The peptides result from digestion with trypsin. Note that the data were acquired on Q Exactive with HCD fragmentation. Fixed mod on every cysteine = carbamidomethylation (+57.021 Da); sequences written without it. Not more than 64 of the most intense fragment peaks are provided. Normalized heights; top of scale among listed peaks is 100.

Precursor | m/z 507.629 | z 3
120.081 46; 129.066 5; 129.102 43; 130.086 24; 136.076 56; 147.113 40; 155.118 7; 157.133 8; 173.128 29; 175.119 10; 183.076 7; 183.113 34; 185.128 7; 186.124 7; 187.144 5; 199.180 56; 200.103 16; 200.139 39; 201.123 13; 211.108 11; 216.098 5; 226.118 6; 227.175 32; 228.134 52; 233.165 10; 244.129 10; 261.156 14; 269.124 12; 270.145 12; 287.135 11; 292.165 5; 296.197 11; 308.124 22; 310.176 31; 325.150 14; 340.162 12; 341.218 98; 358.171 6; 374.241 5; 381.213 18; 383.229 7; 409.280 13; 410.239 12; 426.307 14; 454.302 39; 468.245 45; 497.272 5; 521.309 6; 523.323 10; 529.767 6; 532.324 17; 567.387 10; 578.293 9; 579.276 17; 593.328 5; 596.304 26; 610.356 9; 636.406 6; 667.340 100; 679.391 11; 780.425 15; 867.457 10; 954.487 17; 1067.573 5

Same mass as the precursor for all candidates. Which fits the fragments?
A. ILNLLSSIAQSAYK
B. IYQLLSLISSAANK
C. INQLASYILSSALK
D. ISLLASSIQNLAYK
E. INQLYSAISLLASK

Choice A, ILNLLSSIAQSAYK. Matched b and y ion counts: 14 for A, 2 for B, 2 for C, 4 for D and 2 for E.

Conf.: very high
Peaks accounted for: 129.102 is y1-18 | 130.086 is y1-17 | 136.076 is immonium Y | 147.113 is y1 | 157.133 is internal IA-28 | 173.128 is internal LS-28 | 183.113 is internal LS-18 | 185.128 is internal IA | 199.180 is a2 | 200.103 is internal AQ | 200.139 is internal LN-28 | 201.123 is internal LS | 216.098 is internal QS | 227.175 is b2 | 228.134 is internal LN | 269.124 is internal AQS-18 | 287.135 is internal AQS | 292.165 is y2-18 | 310.176 is y2 | 341.218 is b3 | 358.171 is internal AQSA | 381.213 is y3 | 426.307 is a4 | 454.302 is b4 | 468.245 is y4 | 567.387 is b5 | 578.293 is y5-18 | 579.276 is y5-17 | 596.304 is y5 | 636.406 is b6-18 | 667.340 is y6 | 780.425 is y7 | 867.457 is y8 | 954.487 is y9 | 1067.573 is y10